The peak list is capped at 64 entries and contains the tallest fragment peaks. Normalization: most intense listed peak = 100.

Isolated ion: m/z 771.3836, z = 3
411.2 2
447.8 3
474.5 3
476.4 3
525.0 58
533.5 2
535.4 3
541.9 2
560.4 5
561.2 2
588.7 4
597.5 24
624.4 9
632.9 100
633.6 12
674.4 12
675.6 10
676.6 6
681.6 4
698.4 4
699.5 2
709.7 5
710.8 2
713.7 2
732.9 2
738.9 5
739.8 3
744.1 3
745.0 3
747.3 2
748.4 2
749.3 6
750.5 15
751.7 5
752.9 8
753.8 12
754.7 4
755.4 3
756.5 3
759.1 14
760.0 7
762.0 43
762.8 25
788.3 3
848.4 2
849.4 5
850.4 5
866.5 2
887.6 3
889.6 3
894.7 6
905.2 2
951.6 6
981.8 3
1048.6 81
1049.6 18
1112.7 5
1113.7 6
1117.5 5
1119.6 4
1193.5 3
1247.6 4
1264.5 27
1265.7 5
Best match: TPYGAAINYNQAPGPVYTTSAR
Chance of being right: 99%
Not ruled out: none
Modifications: none | Error: +2.4 ppm | Intensity explained: 60% | Species: Magallana gigas | Precursor neutral mass: 2311.129 Da | Order not shown by the fragments: T1-I7, Y9-N10, P13-G14, P15-V16, T18-R22
Explained peaks:
525.0,y10++
535.4,y5
560.4,y11++
597.5,b11++
624.4,y12++
632.9,b12++
674.4,b7
698.4,y6
699.5,y6 M+1
762.8,y14++
889.6,b17++
894.7,y8
1048.6,y10
1049.6,y10 M+1
1119.6,y11
1264.5,b12
1265.7,b12 M+1

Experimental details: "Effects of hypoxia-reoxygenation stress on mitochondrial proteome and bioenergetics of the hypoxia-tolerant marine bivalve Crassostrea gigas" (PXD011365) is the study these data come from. This one is from Magallana gigas. Experimental condition: material: gill mitochondria. Digestion enzyme: trypsin. Precursors were fragmented using CID. Low-resolution MS/MS; allow 0.5 m/z on fragment masses.